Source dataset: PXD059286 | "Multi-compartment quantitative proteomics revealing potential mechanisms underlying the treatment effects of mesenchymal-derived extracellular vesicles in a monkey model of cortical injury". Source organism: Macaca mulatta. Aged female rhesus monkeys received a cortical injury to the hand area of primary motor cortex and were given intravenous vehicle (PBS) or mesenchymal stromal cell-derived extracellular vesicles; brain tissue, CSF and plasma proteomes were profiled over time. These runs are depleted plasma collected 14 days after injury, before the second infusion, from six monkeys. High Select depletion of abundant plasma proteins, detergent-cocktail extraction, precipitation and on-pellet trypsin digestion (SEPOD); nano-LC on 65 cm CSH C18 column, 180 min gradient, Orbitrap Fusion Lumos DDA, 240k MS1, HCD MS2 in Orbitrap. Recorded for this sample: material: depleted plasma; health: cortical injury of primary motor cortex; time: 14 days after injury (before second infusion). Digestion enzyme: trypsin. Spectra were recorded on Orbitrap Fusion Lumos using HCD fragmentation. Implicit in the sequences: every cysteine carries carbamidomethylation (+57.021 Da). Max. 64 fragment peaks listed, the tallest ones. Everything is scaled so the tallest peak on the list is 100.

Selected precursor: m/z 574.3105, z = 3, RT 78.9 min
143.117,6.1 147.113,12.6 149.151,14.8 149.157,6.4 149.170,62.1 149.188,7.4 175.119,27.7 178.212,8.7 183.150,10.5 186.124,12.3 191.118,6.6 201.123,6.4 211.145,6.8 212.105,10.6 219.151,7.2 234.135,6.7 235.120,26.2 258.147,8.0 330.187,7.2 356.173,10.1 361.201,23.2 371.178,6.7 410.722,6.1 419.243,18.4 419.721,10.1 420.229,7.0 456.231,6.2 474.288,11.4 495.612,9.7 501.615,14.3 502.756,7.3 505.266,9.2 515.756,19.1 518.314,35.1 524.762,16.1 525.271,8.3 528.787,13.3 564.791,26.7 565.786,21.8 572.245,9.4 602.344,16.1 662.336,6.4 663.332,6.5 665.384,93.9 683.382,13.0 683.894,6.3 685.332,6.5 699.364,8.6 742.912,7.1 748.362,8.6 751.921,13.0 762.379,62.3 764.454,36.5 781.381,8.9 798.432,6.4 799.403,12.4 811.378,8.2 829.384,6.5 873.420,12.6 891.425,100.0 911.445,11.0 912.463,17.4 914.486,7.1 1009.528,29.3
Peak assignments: 175.12 y(1)+ | 419.24 y(3)+ | 518.31 y(4)+ | 665.38 y(5)+ | 764.45 y(6)+ | 683.38 y(12)++ | 751.92 y(13)++ | 501.62 y(13)+++ | 356.17 b(3)+ | 572.25 b(5)+ | 685.33 b(6)+ | 829.38 b(8)+ | 528.79 b(10)++ | 742.91 y(13)-H2O++ | 811.38 b(8)-H2O+ | 191.12 a(2)+ | 258.15 int. LSG
Shortlist: {"FAHTDLSGKVFVFPR": "secure"}
PTMs: none
Explained intensity: 31%
Bonds covered: 10 of 14
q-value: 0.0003
Protein match: Pentraxin family member (APCS, F7H1V9)
Position in protein: 18-32
Taxon: Macaca mulatta
Precursor neutral mass: 1719.910 Da
Order not shown by the fragments: F1-A2, T4-D5, S7-G8, F13-P14